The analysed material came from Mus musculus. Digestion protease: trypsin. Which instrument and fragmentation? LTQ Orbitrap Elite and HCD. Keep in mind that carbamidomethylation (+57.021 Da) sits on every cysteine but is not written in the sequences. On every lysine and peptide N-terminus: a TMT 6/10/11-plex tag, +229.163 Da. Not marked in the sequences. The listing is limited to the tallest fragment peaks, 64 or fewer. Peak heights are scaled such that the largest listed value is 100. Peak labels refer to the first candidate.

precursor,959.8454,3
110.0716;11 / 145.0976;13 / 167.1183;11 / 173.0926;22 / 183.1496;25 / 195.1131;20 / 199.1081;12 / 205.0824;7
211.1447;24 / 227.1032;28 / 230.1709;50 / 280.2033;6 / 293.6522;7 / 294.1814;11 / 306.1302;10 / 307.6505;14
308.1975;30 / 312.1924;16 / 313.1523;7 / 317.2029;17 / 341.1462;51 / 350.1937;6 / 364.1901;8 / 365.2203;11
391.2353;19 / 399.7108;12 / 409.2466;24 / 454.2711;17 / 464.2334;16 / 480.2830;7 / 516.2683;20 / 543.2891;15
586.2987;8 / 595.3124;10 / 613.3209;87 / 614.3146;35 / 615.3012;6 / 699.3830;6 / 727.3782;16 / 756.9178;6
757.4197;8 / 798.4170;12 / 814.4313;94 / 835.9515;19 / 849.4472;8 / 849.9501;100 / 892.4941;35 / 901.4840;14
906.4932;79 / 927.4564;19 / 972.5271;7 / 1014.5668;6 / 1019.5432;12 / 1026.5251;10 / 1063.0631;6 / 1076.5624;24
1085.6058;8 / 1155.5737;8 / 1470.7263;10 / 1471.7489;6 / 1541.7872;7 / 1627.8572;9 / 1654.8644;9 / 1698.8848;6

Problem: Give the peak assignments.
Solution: 849.95 b11 2+ | 814.43 b10 2+ | 613.32 y6 | 906.49 b12 2+ | 341.15 internal PEN | 230.17 whole tag | 308.20 internal LPP | 227.10 internal PE | 183.15 internal IP-CO | 1076.56 b15 2+ | 409.25 internal PPLT | 211.14 internal IP | 173.09 internal TA | 516.27 y5 | 195.11 internal PP | 927.46 b6 | 317.20 b1 | 312.19 internal PLT | 727.38 b4 | 464.23 b6 2+ | 307.65 b3 2+ | 145.10 internal TA-CO | 399.71 b5 2+ | 199.11 internal PE-CO | 798.42 b5 | 1019.54 b14 2+ | 167.12 internal PP-CO | 110.07 Imm-H | 294.18 internal PLT-H2O | 595.31 y6-H2O | 1026.53 b7 | 306.13 y3 | 1627.86 b10 | 1155.57 b8 | 586.30 a3 | 757.42 b9 2+ isotope | 364.19 b4 2+ | 205.08 y2 | 480.28 internal PPLTA | 699.38 a4 | 756.92 b9 2+ | 1698.88 b11

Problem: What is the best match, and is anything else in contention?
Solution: SHCIAEVEKDAIPENLPPLTAD (99%)

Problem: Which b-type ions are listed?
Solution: b1, b3, b4, b5, b6, b7, b8, b9, b10, b11, b12, b14 and b15.

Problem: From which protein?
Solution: Albumin (ALB, P02769, Bos taurus), residues 310 to 331.

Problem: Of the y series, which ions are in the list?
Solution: y2, y3, y5 and y6.

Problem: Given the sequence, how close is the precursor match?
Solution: By calculation the m/z is 959.8405, which means an error of +5.1 ppm.